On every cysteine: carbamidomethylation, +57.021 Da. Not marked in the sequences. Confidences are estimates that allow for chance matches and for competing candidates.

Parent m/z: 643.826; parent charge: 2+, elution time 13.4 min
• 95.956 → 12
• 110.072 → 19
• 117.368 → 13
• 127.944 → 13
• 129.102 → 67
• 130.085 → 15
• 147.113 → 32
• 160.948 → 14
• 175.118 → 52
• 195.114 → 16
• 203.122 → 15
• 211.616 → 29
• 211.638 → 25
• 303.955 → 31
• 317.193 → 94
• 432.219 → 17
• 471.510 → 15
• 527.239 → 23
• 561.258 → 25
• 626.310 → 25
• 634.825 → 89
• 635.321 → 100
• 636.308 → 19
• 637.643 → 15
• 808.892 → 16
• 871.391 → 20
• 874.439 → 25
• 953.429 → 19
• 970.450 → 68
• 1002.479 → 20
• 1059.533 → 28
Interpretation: QRQLAEEDAAR 0.99
Molecular formula: C51H87N19O20 | Calculated monoisotopic mass: 1285.6375 Da | Backbone bonds with an ion: 6 of 10 | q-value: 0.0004 | Protein match: Plectin (Plec, Q9QXS1) | Position in protein: 1961-1971 | Taxon: Mus musculus
Fragment matches: y1 (175.118) | y3 (317.193) | y4 (432.219) | y5 (561.258) | precursor-H2O²⁺ (634.825) | precursor-NH3²⁺ (635.321) | y8 (874.439) | b8-NH3 (953.429) | b8 (970.450) | y9 (1002.479)

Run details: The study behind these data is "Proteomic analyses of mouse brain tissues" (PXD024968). Sample from Mus musculus. Proteolysis was carried out with trypsin. Instrument: Q Exactive HF (fragmentation by HCD).